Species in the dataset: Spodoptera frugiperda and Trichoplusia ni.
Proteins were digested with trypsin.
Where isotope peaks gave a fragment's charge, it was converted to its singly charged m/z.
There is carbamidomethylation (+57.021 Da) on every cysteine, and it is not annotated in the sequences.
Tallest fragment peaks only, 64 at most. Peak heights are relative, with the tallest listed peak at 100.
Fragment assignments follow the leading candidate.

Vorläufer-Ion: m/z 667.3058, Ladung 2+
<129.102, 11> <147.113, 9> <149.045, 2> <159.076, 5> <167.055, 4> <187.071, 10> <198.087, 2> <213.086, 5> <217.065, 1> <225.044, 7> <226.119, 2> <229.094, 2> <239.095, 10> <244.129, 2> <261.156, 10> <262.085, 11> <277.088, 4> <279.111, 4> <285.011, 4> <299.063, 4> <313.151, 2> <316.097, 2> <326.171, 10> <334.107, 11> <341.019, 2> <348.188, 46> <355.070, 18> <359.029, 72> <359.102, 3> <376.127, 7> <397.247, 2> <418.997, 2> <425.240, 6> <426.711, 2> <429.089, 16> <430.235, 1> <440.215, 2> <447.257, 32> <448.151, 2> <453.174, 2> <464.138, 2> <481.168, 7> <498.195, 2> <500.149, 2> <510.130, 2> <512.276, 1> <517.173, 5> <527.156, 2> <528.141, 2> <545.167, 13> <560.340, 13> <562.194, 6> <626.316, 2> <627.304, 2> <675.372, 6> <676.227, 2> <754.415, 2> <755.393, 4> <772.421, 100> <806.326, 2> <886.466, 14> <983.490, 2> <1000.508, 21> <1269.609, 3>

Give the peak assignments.
y1+ = 147.113, y2+ = 261.156, y3+ = 348.188, y4+ = 447.257, y5+ = 560.340, y6+ = 675.372, y7+ = 772.421, y8+ = 886.466, y9+ = 1000.508, b2+ = 187.071, b3+ = 334.107, b4+ = 448.151, b5+ = 562.194, y1-H2O+ = 129.102, y2-NH3+ = 244.129, y4-NH3+ = 430.235, y7-H2O+ = 754.415, y7-NH3+ = 755.393, y9-NH3+ = 983.490, b3-H2O+ = 316.097, b5-CH4SO+ = 498.195, b5-NH3+ = 545.167, a2+ = 159.076, int. PD = 213.086, int. NN = 229.094, int. M[+15.9949]N = 262.085, int. EM[+15.9949] = 277.088, int. PDI = 326.171, int. M[+15.9949]NN = 376.127, int. PDIV = 425.240, int. NPDI = 440.215, int. PDIVS = 512.276, int. PDIVSN = 626.316

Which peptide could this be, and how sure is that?
GEM[+15.9949]NNPDIVSNK (firm)

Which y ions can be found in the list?
y1, y2, y3, y4, y5, y6, y7, y8 and y9.

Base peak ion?
You are looking at y7+ at m/z 772.421, which corresponds to the last 7 residues (PDIVSNK), charge 1+.

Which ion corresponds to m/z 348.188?
The ion y3+ gives the peak at m/z 348.188; it corresponds to the last 3 residues (SNK), charge 1+.

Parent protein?
asparaginase (LOC113503173, A0A7E5WJA0, Trichoplusia ni), residues 363 to 374.